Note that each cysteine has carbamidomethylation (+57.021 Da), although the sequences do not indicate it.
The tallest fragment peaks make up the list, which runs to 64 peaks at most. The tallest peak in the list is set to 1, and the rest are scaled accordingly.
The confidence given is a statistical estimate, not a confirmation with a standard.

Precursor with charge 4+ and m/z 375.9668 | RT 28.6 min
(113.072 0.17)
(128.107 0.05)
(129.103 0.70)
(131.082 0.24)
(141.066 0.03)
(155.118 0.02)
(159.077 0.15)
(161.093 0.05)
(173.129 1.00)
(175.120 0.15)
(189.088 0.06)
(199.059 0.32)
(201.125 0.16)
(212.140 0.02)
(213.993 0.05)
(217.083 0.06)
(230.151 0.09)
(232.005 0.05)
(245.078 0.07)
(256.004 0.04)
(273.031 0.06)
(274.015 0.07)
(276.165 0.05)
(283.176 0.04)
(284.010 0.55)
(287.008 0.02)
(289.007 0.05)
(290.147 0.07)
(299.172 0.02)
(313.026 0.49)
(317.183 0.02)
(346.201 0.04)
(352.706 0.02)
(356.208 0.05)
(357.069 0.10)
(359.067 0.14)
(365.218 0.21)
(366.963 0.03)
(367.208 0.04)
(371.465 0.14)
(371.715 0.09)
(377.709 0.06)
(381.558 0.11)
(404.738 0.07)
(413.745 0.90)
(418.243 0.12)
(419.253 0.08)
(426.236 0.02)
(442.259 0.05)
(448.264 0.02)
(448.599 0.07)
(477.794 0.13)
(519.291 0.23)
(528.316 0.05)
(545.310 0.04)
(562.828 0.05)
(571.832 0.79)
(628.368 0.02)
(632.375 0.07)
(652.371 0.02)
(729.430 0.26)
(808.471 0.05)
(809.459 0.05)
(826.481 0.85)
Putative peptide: GTSISTKPPLTKDR 0.99
PTMs: none
Chemical formula: C64H113N19O22
Bonds covered: 12 of 13
Source protein: Replication factor C subunit 4 (RFC4, P35249)
Residues: 7-20
Species: Homo sapiens
Stretches of unproven order: G1-T2
Marked peaks:
(113.072 0.17) <?>
(128.107 0.05) <?>
(129.103 0.70) <?>
(131.082 0.24) <a2>
(141.066 0.03) <b2-H2O>
(155.118 0.02) <?>
(159.077 0.15) <b2>
(161.093 0.05) <internal-TS-CO>
(173.129 1.00) <internal-SI-CO>
(175.120 0.15) <y1>
(189.088 0.06) <internal-TS>
(199.059 0.32) <?>
(201.125 0.16) <internal-SI>
(212.140 0.02) <internal-TK-H2O>
(213.993 0.05) <?>
(217.083 0.06) <?>
(230.151 0.09) <internal-TK>
(232.005 0.05) <?>
(245.078 0.07) <?>
(256.004 0.04) <?>
(273.031 0.06) <?>
(274.015 0.07) <?>
(276.165 0.05) <y7 3+>
(283.176 0.04) <?>
(284.010 0.55) <?>
(287.008 0.02) <?>
(289.007 0.05) <?>
(290.147 0.07) <y2>
(299.172 0.02) <internal-STK-H2O>
(313.026 0.49) <?>
(317.183 0.02) <internal-STK>
(346.201 0.04) <?>
(352.706 0.02) <?>
(356.208 0.05) <y6-H2O 2+>
(357.069 0.10) <?>
(359.067 0.14) <?>
(365.218 0.21) <y6 2+>
(366.963 0.03) <?>
(367.208 0.04) <?>
(371.465 0.14) <precursor-H2O 4+>
(371.715 0.09) <precursor-H2O 4+ M+1>
(377.709 0.06) <b8-H2O 2+>
(381.558 0.11) <y10 3+>
(404.738 0.07) <y7-H2O 2+>
(413.745 0.90) <y7 2+>
(418.243 0.12) <y3>
(419.253 0.08) <y11 3+>
(426.236 0.02) <b9-H2O 2+>
(442.259 0.05) <?>
(448.264 0.02) <y12 3+>
(448.599 0.07) <?>
(477.794 0.13) <y8 2+>
(519.291 0.23) <y4>
(528.316 0.05) <y9 2+>
(545.310 0.04) <?>
(562.828 0.05) <y10-H2O 2+>
(571.832 0.79) <y10 2+>
(628.368 0.02) <?>
(632.375 0.07) <y5>
(652.371 0.02) <internal-PPLTKD>
(729.430 0.26) <y6>
(808.471 0.05) <y7-H2O>
(809.459 0.05) <y7-NH3>
(826.481 0.85) <y7>

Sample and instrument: The analysed material came from Homo sapiens. The sample was digested using trypsin. Dissociation method: HCD.